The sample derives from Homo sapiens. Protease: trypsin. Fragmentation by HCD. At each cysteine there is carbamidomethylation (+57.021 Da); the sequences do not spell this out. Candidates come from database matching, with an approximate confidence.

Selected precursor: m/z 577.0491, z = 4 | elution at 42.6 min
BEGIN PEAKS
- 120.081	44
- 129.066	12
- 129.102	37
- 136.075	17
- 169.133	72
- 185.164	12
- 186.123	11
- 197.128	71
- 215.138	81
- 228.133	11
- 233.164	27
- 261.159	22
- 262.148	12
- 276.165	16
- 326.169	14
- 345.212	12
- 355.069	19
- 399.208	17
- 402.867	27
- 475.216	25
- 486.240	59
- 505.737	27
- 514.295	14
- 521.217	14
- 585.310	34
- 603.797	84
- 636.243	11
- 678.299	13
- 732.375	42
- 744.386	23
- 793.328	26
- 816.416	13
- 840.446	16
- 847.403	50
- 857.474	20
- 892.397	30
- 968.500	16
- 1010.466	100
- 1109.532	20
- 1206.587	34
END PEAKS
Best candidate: EITEGKTVQIPVYDFVSHSR, 90%
PTMs: none | Formula: C103H161N27O33 | Monoisotopic mass: 2304.1750 Da | Error: -3.3 ppm | Explained intensity: 73% | Backbone bonds with an ion: 9 of 19 | From protein: Uridine-cytidine kinase 2 (UCK2, Q9BZX2) | Location: 100-119 | Measured neutral mass: 2304.167 Da
Fragment matches: y2 (262.15), y3 (399.21), y4 (486.24), y5 (585.31), y6 (732.38), y7 (847.40), y8 (1010.47), y8^2 (505.74), y9 (1109.53), y10 (1206.59), y10^2 (603.80), y10^3 (402.87), b3-18 (326.17), b8-18 (840.45), b9-18 (968.50), a2 (215.14), internal-PV-28 (169.13), internal-GK (186.12), internal-PV (197.13), internal-VQ (228.13), internal-PVYD (475.22), imm. F (120.08), imm. Y (136.08)